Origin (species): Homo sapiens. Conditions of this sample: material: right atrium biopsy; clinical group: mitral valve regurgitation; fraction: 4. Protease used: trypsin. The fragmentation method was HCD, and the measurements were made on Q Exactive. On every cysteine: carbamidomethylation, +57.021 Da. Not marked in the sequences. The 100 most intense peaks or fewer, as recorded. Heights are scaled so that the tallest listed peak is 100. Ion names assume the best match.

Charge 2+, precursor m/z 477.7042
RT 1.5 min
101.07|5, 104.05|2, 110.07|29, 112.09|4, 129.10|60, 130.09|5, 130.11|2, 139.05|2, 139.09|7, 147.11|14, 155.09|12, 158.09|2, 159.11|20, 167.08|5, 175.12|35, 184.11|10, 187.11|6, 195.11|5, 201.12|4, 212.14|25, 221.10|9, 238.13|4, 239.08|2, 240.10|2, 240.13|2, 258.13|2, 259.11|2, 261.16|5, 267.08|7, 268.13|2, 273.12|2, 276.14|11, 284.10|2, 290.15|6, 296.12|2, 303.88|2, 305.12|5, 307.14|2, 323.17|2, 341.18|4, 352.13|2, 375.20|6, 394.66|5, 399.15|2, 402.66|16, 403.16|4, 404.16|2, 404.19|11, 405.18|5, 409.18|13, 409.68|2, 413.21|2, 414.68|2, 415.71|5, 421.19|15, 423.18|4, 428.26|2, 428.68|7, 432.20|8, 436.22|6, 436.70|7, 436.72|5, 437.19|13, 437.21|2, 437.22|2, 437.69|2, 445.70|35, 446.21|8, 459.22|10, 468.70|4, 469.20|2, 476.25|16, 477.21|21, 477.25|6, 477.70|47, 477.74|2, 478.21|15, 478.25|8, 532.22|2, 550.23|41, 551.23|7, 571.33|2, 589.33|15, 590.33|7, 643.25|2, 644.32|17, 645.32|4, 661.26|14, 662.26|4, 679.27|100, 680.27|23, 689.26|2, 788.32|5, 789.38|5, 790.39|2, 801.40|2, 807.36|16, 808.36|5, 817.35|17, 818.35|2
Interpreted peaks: 175.12 y1+ +R | 290.15 y2+ +D | 421.19 y3+ +M | 550.23 y4+ +E | 679.27 y5+ +E | 807.36 y6+ +K | 404.19 y6++ | 276.14 b2+ +M(+15.99)K | 405.18 b3+ +E | 158.09 y1-NH3+ | 273.12 y2-NH3+ | 404.16 y3-NH3+ | 532.22 y4-H2O+ | 661.26 y5-H2O+ | 212.14 b2-CH4SO+ | 258.13 b2-H2O+ | 259.11 b2-NH3+ | 341.18 b3-CH4SO+ | 445.70 p-CH4SO++ | 468.70 p-H2O++ | 477.70 p++ | 104.05 Imm-M | 112.09 Imm-R-NH3 | 446.21 p-CH4SO++ isotope | 469.20 p-H2O++ isotope | 478.21 p++ isotope | 551.23 y4+ isotope | 662.26 y5-H2O+ isotope | 680.27 y5+ isotope | 808.36 y6+ isotope
Candidate peptides:
- M(+15.99)KEEMDR (0.99)
Modifications: oxidation on M1
Mass error: -0.8 ppm
Explained intensity: 48%
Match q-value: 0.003
Source protein: Tumor susceptibility gene 101 protein (TSG101, Q99816)
Taxon: Homo sapiens
Neutral mass: 953.394 Da
Order taken from the database: none